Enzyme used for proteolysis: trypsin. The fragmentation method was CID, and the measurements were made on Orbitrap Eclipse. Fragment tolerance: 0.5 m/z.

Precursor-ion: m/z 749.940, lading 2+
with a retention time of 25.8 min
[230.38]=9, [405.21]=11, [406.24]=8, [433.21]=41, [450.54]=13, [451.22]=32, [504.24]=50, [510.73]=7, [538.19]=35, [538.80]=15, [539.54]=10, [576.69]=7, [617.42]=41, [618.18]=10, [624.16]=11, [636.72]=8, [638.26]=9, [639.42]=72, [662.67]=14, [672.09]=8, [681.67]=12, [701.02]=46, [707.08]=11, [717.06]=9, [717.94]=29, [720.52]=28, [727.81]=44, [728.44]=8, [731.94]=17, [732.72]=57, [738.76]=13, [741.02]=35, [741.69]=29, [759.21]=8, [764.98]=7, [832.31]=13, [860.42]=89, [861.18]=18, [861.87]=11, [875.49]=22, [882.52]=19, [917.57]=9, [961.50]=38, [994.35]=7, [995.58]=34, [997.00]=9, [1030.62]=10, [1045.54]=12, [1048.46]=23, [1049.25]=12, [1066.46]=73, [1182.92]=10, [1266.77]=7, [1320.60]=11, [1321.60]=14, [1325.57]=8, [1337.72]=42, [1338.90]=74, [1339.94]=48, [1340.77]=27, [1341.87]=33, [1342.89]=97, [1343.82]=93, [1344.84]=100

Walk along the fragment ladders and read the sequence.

The 2+ precursor at m/z 749.940 corresponds to a neutral mass of 1497.865 Da.

y ladder, read from the C-terminal end, beginning with water plus a proton (19.018):
y1 451.22: +432.20 = K(+304.21)
y2 538.19: +86.97 = S
y3 639.42: +101.23 = T
y5 882.52: +243.10 = perhaps D + Q, or E + N, or G + W, or R + S (order unknown)
y6 995.58: +113.06 = L/I
y7 1066.46: +70.88 = A
Delta mass, final y ion to intact peptide (MH+): 432.41 = Q with the terminal +304.21

b series, N-terminal residue first, counted from a proton (1.007):
b1 433.21: +432.20 = Q with the terminal +304.21
b2 504.24: +71.03 = A
b3 617.42: +113.18 = L/I
b5 860.42: +243.00 = perhaps D + Q, or E + N, or G + W, or R + S (order unknown)
b6 961.50: +101.08 = T
b7 1048.46: +86.96 = S
Gap between the last b ion and the whole peptide (MH+, less water): 432.40 = K(+304.21)

Putting the steps together: (+304.21)-QAL[243.00 Da]TSK(+304.21). This is not a full sequence. L is written for L/I.

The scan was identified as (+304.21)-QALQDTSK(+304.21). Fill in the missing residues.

QD weighs 243.086, for the gap of 243.00.
Total: 1497.865 Da calculated, 1497.865 Da from the precursor.

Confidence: near certain, 99%
Explained peaks:
a1	405.21
b1	433.21
y1	451.22
b2	504.24
y2	538.19
b3	617.42
y3	639.42
b4-NH3	728.44
p-H2O 2+	741.02
p-NH3 2+	741.69
b5	860.42
y5	882.52
b6	961.50
y6	995.58
b7-H2O	1030.62
b7	1048.46
y7	1066.46